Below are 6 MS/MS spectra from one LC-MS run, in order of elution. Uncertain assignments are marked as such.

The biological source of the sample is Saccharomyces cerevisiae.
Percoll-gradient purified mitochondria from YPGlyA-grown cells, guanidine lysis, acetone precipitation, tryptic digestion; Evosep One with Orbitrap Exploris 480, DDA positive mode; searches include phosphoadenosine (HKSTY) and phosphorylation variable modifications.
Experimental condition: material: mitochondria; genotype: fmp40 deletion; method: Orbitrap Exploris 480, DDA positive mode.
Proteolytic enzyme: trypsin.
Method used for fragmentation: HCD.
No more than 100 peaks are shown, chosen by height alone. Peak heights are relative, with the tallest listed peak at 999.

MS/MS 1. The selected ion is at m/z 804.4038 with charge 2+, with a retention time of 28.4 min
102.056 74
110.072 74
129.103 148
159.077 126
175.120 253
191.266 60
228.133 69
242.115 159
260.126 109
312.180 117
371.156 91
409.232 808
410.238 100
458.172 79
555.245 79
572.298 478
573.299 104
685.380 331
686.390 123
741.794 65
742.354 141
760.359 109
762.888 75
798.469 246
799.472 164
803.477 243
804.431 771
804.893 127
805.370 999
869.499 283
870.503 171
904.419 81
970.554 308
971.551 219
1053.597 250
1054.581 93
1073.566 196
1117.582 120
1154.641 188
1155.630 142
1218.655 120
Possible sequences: {"TGTETM[+15.9949]TALLYPHR at M+1": 0.99}
Explained peaks: [(175.120, "y1"), (312.180, "y2"), (409.232, "y3"), (572.298, "y4"), (685.380, "y5"), (798.469, "y6"), (869.499, "y7"), (970.554, "y8"), (1117.582, "y9"), (1218.655, "y10"), (159.077, "b2"), (260.126, "b3"), (1053.597, "y9-CH4SO"), (1154.641, "y10-CH4SO"), (242.115, "b3-H2O"), (371.156, "b4-H2O"), (904.419, "b9-H2O"), (102.056, "imm(E)"), (110.072, "imm(H)"), (410.238, "y3 13C"), (573.299, "y4 13C"), (799.472, "y6 13C"), (870.503, "y7 13C"), (971.551, "y8 13C")]

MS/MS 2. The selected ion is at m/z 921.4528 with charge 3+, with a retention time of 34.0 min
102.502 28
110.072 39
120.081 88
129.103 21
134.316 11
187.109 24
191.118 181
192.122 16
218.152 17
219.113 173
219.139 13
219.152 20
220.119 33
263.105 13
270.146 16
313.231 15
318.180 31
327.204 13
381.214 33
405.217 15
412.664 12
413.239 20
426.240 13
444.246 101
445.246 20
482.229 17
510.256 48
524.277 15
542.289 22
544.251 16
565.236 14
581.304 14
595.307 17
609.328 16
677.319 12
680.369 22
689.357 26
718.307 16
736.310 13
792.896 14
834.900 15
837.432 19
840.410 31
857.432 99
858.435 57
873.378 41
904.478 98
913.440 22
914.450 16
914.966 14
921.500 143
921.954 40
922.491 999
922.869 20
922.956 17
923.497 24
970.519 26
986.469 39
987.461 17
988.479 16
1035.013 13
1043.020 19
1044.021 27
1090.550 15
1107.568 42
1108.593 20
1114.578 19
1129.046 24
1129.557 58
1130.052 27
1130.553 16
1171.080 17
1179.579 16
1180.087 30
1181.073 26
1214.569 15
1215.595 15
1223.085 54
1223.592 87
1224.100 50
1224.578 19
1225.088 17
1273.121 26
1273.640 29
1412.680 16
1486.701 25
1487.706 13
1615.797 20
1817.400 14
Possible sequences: {"AFVSTGDGTVNVKEEDYLQQHPEAK": 0.90}
Explained peaks: [(218.152, "y2"), (444.246, "y4"), (581.304, "y5"), (837.432, "y7"), (1486.701, "y12"), (857.432, "y14(2+)"), (1043.020, "y18(2+)"), (1129.046, "y20(2+)"), (1179.579, "y21(2+)"), (1223.085, "y22(2+)"), (219.113, "b2"), (318.180, "b3"), (405.217, "b4"), (1273.121, "b23(2+)"), (129.103, "y1-H2O"), (426.240, "y4-H2O"), (1171.080, "y21-NH3(2+)"), (1214.569, "y22-NH3(2+)"), (191.118, "a2"), (187.109, "int. VS"), (110.072, "imm(H)"), (120.081, "imm(F)"), (192.122, "a2 13C"), (220.119, "b2 13C"), (445.246, "y4 13C"), (1129.557, "y20(2+) 13C"), (1130.052, "y20(2+) 13C2"), (1130.553, "y20(2+) 13C3"), (1180.087, "y21(2+) 13C"), (1223.592, "y22(2+) 13C"), (1224.100, "y22(2+) 13C2"), (1487.706, "y12 13C")]

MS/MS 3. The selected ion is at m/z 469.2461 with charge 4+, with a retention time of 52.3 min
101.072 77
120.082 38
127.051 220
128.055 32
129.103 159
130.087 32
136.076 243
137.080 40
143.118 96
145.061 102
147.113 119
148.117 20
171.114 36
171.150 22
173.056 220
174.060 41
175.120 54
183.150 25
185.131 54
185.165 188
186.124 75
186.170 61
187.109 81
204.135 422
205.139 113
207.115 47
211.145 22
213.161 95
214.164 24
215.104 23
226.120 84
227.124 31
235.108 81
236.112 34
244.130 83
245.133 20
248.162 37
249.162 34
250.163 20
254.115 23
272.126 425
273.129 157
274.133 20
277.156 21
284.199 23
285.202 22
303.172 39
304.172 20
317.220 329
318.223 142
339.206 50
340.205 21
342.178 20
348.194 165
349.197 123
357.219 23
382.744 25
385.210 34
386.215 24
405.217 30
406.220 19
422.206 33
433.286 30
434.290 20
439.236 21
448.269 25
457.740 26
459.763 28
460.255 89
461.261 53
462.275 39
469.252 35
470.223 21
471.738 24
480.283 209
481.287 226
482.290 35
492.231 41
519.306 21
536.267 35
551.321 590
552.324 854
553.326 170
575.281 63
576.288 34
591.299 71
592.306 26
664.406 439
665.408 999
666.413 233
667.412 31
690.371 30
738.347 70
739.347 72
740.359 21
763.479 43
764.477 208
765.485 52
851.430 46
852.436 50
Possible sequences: {"RN[+0.9840]DDKNVVEIVVEDTK": 0.70, "RNDDKN[+0.9840]VVEIVVEDTK": 0.10}
The peaks do not settle the modification site.
Explained peaks, assuming the first: [(147.113, "y1"), (248.162, "y2"), (492.231, "y4"), (591.299, "y5"), (690.371, "y6"), (422.206, "b7(2+)"), (471.738, "b8(2+)"), (536.267, "b9(2+)"), (129.103, "y1-H2O"), (130.087, "y1-NH3"), (457.740, "y8-H2O(2+)"), (148.117, "y1 13C"), (592.306, "y5 13C")]

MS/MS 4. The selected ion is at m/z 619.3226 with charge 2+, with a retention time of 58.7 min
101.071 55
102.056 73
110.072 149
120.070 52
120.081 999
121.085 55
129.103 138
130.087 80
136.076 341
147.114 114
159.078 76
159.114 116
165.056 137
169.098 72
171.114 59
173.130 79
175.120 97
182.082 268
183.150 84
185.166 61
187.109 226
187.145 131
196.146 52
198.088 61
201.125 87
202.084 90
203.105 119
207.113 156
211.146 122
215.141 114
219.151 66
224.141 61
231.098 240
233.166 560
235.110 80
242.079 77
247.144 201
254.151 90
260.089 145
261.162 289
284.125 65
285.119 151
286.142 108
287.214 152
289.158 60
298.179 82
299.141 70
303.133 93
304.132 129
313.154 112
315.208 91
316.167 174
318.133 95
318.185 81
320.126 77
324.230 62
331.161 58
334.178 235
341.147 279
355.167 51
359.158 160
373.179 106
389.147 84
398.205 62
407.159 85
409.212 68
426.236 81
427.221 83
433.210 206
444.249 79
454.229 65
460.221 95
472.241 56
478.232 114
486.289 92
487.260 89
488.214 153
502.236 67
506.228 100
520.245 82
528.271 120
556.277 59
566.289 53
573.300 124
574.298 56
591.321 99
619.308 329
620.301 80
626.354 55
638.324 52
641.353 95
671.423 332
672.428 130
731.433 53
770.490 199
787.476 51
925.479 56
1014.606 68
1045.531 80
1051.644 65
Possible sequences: {"TESPIISNTLY": 0.75}
Explained peaks: [(182.082, "y1"), (231.098, "b2"), (318.133, "b3"), (528.271, "b5"), (641.353, "b6"), (203.105, "a2"), (102.056, "imm(E)"), (136.076, "imm(Y)")]

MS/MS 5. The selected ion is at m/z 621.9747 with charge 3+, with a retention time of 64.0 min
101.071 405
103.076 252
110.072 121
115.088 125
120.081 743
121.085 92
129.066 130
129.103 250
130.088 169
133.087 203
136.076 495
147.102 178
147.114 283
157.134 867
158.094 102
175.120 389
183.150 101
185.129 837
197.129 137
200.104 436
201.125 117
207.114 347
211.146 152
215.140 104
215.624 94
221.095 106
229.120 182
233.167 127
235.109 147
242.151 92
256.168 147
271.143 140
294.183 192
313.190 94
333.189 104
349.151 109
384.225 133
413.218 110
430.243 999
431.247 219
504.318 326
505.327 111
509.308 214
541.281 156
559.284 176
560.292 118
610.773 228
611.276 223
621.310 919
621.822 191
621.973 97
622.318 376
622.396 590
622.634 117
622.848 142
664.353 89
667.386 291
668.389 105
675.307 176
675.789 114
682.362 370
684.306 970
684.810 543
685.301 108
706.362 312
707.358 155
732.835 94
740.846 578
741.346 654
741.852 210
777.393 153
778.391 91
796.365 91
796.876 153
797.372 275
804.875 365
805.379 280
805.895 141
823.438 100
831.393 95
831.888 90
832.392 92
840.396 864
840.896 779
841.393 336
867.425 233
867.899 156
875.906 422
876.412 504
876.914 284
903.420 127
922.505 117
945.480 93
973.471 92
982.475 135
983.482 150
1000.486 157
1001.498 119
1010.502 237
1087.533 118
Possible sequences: unidentified

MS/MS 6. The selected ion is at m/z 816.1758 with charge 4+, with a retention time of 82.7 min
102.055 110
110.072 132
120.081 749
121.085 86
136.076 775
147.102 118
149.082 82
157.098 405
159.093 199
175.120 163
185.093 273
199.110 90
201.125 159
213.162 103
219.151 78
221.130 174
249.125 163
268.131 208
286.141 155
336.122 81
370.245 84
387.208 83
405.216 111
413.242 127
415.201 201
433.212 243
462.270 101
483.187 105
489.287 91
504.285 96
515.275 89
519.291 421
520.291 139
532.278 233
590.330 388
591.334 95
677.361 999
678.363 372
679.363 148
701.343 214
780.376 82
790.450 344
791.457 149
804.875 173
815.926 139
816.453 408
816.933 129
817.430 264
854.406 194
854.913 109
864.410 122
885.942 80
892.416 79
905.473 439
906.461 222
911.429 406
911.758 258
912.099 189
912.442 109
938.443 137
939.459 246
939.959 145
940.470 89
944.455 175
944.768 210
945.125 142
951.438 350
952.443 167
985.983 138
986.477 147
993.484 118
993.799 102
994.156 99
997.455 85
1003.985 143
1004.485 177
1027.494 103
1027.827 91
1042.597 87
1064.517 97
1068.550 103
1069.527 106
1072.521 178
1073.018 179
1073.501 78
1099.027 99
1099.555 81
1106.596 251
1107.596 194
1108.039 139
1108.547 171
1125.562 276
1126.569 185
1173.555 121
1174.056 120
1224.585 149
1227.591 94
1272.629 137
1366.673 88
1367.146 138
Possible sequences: {"QKLPWAQLTEPEKQAVWYISYGEWGPR at M+1": 0.85}
Explained peaks: [(175.120, "y1"), (515.275, "y4"), (701.343, "y6"), (864.410, "y7"), (951.438, "y8"), (1064.517, "y9"), (1227.591, "y10"), (370.245, "b3"), (120.081, "b2-H2O(2+)"), (815.926, "precursor(4+)"), (102.055, "imm(E)"), (136.076, "imm(Y)"), (159.093, "imm(W)"), (952.443, "y8 13C")]